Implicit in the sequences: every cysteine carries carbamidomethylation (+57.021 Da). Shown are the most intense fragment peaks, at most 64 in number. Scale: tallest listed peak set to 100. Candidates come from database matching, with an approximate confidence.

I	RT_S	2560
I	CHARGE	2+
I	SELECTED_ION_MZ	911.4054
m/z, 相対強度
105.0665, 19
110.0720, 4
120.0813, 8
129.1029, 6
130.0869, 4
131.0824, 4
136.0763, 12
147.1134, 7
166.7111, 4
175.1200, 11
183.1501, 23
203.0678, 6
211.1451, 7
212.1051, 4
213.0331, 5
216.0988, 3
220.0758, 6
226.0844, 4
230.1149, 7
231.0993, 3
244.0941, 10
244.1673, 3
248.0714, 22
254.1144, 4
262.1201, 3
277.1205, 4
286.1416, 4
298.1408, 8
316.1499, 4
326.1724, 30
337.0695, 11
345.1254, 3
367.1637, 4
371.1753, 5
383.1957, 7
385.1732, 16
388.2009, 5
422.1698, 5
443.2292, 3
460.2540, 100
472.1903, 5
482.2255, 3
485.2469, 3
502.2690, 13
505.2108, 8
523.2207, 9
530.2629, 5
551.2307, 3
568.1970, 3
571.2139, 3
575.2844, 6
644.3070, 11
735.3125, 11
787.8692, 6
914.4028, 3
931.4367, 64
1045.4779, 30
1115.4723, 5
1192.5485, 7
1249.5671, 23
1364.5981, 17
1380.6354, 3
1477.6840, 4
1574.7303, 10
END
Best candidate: SCPLDGFNPVCDPSTR (confidence 0.99)
Explained intensity: 67% | Bond coverage: 11 of 15 | Protein: Solute carrier organic anion transporter family member 2B1 (SLCO2B1, O94956) | Residues: 494-509 | Taxon: Homo sapiens | Precursor neutral mass: 1820.796 Da | Order not fixed by the main ion series: S1-C2, P9-V10, P13-T15
Ion assignments:
y4 460.2540
y8 931.4367
internal PLD 326.1724
y9 1045.4779
internal PL-CO 183.1501
y11 1249.5671
b2 248.0714
y12 1364.5981
y6 735.3125
y1 175.1200
internal PLDGFN 644.3070
y14 1574.7303
imm. F 120.0813
internal PLDG 383.1957
internal PL 211.1451
y10 1192.5485
y5 575.2844
y14++ 787.8692
a2 220.0758
internal PVCD 472.1903
internal PLDGF 530.2629
internal CPL 371.1753
internal LDG 286.1416
y13 1477.6840
internal NP 212.1051
y8-NH3 914.4028
y4-NH3 443.2292
internal FN 262.1201
b3 345.1254

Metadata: The sample analysed here came from Homo sapiens. The sample: clinical group: histologically normal; time: adult; material: liver; extract: basic reversed-phase peptide fractionation; method: basic reversed-phase fractionation, LTQ Orbitrap Velos; fraction: 06. Frag. method: HCD.